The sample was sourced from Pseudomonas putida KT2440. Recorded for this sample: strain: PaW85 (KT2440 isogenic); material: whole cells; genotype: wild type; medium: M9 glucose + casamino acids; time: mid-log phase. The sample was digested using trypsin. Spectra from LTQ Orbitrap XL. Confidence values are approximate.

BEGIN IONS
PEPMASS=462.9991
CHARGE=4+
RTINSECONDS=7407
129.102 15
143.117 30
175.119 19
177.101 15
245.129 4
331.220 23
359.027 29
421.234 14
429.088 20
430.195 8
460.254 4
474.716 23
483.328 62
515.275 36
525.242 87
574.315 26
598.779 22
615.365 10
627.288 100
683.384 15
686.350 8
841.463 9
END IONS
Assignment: KLLAGLGFTNEQMDRR - very likely
Modified residues: none; Molecular formula: C79H133N25O24S; Mass error: -0.2 ppm; Backbone bonds with an ion: 7 of 15; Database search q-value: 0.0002; Species: Pseudomonas putida; Measured neutral mass: 1847.967 Da
Peak assignments: [(627.29, "y10(2+)"), (525.24, "y8(2+)"), (483.33, "b5"), (474.72, "y7(2+)"), (331.22, "y2"), (598.78, "y9(2+)"), (175.12, "y1")]